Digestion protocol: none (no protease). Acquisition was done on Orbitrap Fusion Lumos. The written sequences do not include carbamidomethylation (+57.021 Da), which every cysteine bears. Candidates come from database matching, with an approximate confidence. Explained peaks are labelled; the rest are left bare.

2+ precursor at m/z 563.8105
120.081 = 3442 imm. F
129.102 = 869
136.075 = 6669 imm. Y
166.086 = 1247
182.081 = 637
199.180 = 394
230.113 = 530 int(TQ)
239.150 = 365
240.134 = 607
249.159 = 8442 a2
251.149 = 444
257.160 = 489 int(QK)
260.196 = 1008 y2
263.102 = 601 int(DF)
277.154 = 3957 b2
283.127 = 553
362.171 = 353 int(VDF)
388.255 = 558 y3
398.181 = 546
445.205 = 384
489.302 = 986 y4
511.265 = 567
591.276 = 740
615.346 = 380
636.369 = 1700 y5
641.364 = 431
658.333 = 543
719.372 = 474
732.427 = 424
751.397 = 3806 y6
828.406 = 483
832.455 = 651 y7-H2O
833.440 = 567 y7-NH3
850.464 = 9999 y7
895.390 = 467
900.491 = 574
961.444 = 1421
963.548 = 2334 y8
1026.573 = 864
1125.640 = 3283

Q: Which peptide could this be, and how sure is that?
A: YLVDFTQKI, probability 99%

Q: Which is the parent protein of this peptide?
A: Coiled-coil domain-containing protein 174 (CCDC174, Q6PII3, Homo sapiens), residues 110 to 118.

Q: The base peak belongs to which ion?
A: Ion: y7. m/z: 850.464. Corresponds to the last 7 residues (VDFTQKI), charge 1+.